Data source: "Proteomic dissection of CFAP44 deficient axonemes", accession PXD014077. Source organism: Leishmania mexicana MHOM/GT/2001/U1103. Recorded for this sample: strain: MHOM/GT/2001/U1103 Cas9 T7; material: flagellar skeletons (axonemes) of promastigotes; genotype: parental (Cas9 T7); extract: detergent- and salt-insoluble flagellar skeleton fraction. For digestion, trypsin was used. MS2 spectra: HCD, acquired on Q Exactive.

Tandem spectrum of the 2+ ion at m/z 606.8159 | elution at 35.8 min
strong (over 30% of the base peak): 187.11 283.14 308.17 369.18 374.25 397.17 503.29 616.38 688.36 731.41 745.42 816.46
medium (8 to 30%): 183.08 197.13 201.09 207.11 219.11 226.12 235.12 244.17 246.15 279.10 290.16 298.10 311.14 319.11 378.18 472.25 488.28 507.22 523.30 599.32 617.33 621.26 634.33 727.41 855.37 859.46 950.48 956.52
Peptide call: [Gln->pyro-Glu]-QADVAELEARK
ID confidence: 0.99
Mods: cyclisation to pyroglutamate on the N-terminus
Elemental formula: C51H85N15O19
Calculated mass: 1211.6146 Da
Error: +2.2 ppm
Explained intensity: 46%
Bonds covered: 7 of 10
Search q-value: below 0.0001
Protein match: Adenylate kinase (LMXM_13_1350, E9APF9)
Protein positions: 1092-1102
Species: Leishmania mexicana
Order not shown by the fragments: Q1-A2, A9-K11
Peak assignments: 374.25: y(3); 503.29: y(4); 616.38: y(5); 745.42: y(6); 816.46: y(7); 183.08: b(2); 298.10: b(3); 397.17: b(4); 727.41: y(6)-H2O; 369.18: a(4)
Likely co-fragmented peptide: GIHPTQISESFNEC[Carbamidomethyl]AK/3 at m/z 606.63, with 308.17: b(3); 378.18: y(3); 507.22: y(4); 621.26: y(5); 634.33: b(6); 855.37: y(7)